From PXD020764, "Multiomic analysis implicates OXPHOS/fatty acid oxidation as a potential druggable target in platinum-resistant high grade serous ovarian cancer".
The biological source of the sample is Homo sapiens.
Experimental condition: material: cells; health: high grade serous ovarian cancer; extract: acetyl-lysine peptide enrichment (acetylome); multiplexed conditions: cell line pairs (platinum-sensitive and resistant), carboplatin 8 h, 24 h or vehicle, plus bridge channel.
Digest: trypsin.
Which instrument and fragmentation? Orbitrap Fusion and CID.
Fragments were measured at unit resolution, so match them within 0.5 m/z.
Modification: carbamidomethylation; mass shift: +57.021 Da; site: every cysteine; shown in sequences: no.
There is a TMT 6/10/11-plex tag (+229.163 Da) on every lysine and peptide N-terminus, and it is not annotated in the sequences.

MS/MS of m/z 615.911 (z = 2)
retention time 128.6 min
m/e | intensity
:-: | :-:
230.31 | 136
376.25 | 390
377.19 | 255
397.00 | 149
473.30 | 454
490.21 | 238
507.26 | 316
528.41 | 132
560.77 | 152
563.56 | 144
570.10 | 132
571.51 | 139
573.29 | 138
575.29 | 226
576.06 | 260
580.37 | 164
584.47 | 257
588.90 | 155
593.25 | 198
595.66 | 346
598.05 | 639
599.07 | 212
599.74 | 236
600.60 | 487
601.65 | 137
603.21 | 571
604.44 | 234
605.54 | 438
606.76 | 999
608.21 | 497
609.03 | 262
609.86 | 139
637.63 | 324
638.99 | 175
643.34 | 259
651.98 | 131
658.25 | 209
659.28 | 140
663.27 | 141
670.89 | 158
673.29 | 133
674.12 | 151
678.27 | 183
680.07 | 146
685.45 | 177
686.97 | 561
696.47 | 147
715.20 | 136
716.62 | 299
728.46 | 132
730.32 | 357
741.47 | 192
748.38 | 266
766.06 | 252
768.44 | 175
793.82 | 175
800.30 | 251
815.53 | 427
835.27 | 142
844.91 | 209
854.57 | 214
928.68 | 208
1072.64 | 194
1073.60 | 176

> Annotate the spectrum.
y6 (741.47), y7 +L (854.57), b2 +FL (490.21), b3 +L (603.21), b4 +L (716.62), b5 +V (815.53), b6 +L (928.68), a3 (575.29), parent-H2O^2 (606.76)

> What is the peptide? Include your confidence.
FLLLVLQR
How sure: 0.98

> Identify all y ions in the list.
y6 and y7.